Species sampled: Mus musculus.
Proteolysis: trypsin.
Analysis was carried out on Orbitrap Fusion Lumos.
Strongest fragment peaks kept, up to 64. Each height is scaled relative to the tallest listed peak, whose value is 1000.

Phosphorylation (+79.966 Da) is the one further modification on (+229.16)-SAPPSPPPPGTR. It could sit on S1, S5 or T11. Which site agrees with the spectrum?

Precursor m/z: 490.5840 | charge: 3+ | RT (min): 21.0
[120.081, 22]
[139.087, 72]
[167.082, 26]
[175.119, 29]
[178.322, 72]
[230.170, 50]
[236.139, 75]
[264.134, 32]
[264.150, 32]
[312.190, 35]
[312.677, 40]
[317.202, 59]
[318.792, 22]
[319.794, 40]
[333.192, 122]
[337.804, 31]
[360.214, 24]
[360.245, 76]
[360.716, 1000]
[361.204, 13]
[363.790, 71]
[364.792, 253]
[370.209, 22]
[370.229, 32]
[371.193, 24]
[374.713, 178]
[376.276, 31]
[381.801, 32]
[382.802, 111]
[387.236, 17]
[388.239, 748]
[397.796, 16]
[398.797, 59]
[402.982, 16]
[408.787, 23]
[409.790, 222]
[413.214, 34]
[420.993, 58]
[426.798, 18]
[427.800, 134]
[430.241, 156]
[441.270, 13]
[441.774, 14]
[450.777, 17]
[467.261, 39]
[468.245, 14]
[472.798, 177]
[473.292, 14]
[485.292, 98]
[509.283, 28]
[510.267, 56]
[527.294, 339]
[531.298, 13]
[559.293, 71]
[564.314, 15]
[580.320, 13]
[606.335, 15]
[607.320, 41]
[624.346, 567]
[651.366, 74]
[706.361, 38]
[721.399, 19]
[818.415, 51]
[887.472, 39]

b1 at 317.202, b2 at 388.239 and b3 at 485.292: consistent with S5, not with S1. For y4 at 430.241, y5 at 527.294 and y6 at 624.346, S5 gives a match and placement on T11 gives none. The residue carrying it is S5: (+229.16)-SAPPS(+79.97)PPPPGTR.

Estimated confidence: secure
Marked peaks: b2 at 388.239; y6 at 624.346; y5 at 527.294; y4 at 430.241; y3 at 333.192; b3 at 485.292; a2 at 360.245; b5-H3PO4 at 651.366; b1 at 317.202; y5-NH3 at 510.267; whole tag at 230.170; y6-NH3 at 607.320; y6 2+ at 312.677; y9-H3PO4 at 887.472; y4-NH3 at 413.214; b2-H2O at 370.229; y5 2+ at 264.150; y1 at 175.119; y5-H2O at 509.283; y7 at 721.399; y6-H2O at 606.335; y7 2+ at 361.204